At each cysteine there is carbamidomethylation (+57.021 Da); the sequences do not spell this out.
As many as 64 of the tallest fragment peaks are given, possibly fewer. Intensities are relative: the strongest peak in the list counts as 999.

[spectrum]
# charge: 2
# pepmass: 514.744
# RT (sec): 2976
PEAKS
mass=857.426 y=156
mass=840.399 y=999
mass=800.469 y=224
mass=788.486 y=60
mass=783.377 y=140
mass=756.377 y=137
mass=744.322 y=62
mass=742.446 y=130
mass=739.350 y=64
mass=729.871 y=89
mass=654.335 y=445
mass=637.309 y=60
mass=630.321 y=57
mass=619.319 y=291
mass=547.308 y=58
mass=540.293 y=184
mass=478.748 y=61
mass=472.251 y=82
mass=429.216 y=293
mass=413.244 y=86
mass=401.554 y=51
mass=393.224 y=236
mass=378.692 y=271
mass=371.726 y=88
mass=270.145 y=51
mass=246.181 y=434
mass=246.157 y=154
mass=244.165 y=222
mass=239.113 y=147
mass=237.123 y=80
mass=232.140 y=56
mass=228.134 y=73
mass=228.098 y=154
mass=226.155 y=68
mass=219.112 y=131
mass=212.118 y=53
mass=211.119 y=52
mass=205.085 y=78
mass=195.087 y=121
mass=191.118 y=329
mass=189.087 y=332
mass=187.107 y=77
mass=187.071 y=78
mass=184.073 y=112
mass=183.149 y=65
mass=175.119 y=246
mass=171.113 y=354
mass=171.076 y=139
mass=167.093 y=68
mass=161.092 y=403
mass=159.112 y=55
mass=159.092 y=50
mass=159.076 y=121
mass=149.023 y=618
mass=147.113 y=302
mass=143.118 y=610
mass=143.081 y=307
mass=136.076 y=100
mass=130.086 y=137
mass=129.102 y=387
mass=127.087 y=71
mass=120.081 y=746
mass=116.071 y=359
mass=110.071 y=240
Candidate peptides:
  STGENFFAR [0.99]
Formula: C45H65N13O15
Calculated monoisotopic mass: 1027.4723 Da
Organism: Phaffia rhodozyma
Neutral mass: 1027.473 Da
Order not shown by the fragments: S1-T2
Annotation: y1 (175.12) | y2 (246.16) | y3 (393.22) | y4 (540.29) | y5 (654.34) | y6 (783.38) | y7 (840.40) | b2 (189.09) | y5-NH3 (637.31) | b2-H2O (171.08) | b3-H2O (228.10) | a2 (161.09) | imm. F (120.08)

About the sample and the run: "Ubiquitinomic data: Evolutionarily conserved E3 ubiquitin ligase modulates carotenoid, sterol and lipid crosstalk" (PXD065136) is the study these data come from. The material is from Phaffia rhodozyma. Conditions of this sample: strain: CBS 6938; material: cells; time: 12 h culture; extract: K-ε-GG ubiquitin remnant peptide enrichment. Protein cleavage by trypsin. Peptides were fragmented with HCD and the spectra were recorded on Q Exactive HF-X.